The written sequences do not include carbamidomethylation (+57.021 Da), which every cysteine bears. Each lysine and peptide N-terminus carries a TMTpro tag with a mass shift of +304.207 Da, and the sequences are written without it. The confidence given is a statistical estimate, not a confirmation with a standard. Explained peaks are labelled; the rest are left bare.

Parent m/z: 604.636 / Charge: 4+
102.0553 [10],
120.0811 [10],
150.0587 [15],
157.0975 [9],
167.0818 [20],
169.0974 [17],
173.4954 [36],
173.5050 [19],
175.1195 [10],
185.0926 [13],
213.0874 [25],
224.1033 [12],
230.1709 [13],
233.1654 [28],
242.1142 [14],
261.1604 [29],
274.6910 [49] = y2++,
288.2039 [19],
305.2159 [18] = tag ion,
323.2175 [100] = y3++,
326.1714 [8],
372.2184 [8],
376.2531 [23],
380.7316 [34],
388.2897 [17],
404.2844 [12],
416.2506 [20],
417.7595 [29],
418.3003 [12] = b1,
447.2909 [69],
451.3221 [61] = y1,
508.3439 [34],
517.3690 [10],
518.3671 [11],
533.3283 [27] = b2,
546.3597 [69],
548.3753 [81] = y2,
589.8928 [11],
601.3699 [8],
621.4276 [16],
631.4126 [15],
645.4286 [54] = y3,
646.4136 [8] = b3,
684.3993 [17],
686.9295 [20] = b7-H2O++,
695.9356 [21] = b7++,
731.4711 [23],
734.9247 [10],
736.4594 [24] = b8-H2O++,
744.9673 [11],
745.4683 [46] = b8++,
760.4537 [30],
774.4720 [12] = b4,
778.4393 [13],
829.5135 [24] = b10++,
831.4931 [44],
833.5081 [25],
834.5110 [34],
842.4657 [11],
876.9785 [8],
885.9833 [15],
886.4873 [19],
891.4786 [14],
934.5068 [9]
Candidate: LDLQKPSVPAIPPK (confidence 99%)
Elemental formula: C94[13C]21H194N20[15N]6O28 | Calculated mass: 2414.5083 Da | Cleavages seen: 10 of 13 | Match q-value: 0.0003 | Precursor neutral mass: 2414.515 Da | Stretches of unproven order: K5-S7, P9-A10

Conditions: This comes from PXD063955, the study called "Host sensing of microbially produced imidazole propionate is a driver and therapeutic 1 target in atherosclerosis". Sample source (organism): Mus musculus. Digestion: trypsin. The instrument was Orbitrap Fusion, and the fragmentation method was HCD.